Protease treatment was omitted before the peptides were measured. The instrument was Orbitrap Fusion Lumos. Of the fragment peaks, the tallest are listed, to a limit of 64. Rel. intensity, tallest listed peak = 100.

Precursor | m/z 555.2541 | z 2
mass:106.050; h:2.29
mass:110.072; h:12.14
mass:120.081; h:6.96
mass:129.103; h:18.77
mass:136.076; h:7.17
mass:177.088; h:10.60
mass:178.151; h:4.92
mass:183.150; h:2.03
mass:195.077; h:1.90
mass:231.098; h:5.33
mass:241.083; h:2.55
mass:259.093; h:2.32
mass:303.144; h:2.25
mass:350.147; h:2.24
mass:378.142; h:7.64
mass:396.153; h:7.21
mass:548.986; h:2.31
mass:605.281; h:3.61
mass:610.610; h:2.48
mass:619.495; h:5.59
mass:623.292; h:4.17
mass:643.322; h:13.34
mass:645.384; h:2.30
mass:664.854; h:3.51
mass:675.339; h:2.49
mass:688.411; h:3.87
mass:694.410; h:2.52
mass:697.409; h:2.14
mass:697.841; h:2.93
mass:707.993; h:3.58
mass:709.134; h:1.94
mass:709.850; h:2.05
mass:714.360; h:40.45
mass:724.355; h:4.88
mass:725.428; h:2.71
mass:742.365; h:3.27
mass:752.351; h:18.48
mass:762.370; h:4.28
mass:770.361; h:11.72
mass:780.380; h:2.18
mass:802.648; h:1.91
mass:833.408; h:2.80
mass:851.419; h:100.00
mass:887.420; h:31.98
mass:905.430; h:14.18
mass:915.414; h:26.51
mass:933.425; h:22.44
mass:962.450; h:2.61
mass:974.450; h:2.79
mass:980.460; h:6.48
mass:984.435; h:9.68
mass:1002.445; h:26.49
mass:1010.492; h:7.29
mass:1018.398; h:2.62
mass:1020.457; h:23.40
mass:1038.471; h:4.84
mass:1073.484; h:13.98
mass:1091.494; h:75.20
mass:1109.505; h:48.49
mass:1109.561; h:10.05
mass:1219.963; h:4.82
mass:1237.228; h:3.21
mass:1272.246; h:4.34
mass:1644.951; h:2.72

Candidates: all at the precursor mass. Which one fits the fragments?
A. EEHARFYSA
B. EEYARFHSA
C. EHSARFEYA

A, namely EEHARFYSA.

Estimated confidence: 0.99
Fragment annotation: 177.088 is y2; 643.322 is y5; 714.360 is y6; 851.419 is y7; 980.460 is y8; 259.093 is b2; 396.153 is b3; 623.292 is b5; 770.361 is b6; 933.425 is b7; 1020.457 is b8; 833.408 is y7-H2O; 962.450 is y8-H2O; 241.083 is b2-H2O; 378.142 is b3-H2O; 605.281 is b5-H2O; 303.144 is b5-H2O^2; 752.351 is b6-H2O; 915.414 is b7-H2O; 1002.445 is b8-H2O; 231.098 is a2; 742.365 is a6; 905.430 is a7; 1109.505 is prec; 110.072 is Imm-H; 120.081 is Imm-F; 136.076 is Imm-Y